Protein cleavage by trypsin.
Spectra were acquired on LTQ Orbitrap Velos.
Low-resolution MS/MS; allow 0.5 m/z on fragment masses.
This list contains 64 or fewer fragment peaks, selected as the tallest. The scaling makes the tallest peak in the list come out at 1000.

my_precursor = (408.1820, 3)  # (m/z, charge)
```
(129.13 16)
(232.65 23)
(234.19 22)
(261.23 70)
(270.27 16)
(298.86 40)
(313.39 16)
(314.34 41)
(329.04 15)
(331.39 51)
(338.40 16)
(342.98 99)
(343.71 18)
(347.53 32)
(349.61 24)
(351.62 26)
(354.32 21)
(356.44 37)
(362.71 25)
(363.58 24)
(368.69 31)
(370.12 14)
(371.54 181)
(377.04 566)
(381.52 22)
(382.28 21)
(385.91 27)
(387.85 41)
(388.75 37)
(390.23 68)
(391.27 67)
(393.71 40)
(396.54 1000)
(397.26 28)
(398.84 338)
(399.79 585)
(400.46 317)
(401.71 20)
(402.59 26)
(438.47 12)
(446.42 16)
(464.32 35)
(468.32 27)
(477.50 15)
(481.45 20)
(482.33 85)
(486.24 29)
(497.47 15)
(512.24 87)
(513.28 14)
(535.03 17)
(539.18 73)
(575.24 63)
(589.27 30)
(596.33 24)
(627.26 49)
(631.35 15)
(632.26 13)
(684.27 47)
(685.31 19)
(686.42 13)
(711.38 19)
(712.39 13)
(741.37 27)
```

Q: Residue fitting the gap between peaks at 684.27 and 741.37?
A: Difference 57.10, in line with glycine (G) (residue mass 57.02).

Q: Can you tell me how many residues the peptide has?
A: 12 amino acid residues.

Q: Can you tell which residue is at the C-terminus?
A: Lysine [K].

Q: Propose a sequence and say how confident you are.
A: HGVSTGGDYDSK, probability 99%

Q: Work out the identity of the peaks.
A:
234.19	y2
342.98	y6^2+
371.54	y7^2+
482.33	b5
512.24	y4
513.28	y4 isotope
596.33	b7
627.26	y5
684.27	y6
685.31	y6 isotope
741.37	y7

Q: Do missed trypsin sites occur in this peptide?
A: Zero missed sites.

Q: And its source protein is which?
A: Cathepsin B (A0A1W5KJU0), residues 26 to 37.

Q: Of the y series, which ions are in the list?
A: y2, y4, y5, y6 and y7.

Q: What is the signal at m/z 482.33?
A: The peak at m/z 482.33 comes from b5, that is, the first 5 residues (HGVST), charge 1+.